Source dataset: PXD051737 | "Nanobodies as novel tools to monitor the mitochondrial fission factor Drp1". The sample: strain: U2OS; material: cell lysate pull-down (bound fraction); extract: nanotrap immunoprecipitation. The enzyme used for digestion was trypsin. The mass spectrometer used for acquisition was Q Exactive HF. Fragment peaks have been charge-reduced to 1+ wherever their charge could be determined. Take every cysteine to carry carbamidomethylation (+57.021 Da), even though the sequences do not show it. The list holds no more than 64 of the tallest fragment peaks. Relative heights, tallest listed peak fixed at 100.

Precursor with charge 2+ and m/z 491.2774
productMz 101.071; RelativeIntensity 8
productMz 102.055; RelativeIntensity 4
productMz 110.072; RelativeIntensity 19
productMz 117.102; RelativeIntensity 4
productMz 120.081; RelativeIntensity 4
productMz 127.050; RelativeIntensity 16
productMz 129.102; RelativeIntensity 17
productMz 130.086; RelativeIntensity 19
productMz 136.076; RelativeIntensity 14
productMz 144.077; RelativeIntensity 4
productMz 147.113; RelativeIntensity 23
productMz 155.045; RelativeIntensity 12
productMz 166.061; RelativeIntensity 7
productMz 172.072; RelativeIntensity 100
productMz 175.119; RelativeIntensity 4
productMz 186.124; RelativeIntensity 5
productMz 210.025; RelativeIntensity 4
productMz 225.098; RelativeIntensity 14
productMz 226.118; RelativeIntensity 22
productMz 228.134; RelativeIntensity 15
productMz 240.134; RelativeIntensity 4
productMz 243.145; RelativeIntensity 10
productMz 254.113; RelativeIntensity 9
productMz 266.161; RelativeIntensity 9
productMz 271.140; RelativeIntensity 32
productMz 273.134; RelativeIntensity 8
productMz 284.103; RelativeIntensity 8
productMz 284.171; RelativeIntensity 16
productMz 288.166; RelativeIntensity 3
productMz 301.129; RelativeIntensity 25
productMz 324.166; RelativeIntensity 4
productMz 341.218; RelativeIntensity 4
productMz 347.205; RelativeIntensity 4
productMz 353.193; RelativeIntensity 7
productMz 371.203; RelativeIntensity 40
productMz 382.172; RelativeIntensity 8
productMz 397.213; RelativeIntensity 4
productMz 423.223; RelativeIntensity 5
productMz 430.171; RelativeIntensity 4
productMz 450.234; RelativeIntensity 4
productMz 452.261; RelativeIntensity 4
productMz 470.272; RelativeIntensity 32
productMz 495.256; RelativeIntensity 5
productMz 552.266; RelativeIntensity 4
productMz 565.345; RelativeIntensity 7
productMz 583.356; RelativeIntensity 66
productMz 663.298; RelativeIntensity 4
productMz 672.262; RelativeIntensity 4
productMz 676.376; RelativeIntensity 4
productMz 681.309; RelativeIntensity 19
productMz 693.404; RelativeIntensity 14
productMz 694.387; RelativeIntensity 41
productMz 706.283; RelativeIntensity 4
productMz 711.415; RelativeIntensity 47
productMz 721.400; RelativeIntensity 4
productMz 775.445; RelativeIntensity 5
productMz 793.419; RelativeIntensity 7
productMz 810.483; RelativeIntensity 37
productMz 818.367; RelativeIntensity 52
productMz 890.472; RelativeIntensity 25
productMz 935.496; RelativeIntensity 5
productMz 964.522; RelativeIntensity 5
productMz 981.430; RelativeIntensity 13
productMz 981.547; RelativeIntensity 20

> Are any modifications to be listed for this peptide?
No.

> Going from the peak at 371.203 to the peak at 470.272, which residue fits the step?
Gap of 99.069 observed, consistent with residue mass 99.068 for valine (V).

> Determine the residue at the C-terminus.
Lysine, written K.

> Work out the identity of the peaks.
101.071 [Q immonium], 110.072 [H immonium], 129.102 [y1-18], 130.086 [y1-17], 144.077 [a2], 147.113 [y1], 155.045 [b2-17], 172.072 [b2], 225.098 [int(SH)], 228.134 [int(VQ)], 243.145 [a3], 254.113 [b3-17], 266.161 [y2-18], 271.140 [b3], 284.171 [y2], 324.166 [int(VSH)], 341.218 [int(VQL)], 347.205 [y6-18^2+], 353.193 [y3-18], 371.203 [y3], 382.172 [b4-17], 452.261 [y4-18], 470.272 [y4], 495.256 [b5-17], 565.345 [y5-18], 583.356 [y5], 693.404 [y6-18], 694.387 [y6-17], 711.415 [y6], 810.483 [y7], 981.547 [parent]

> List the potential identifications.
{"GNVQLVSHK": 0.99}

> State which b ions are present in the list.
b2 and b3.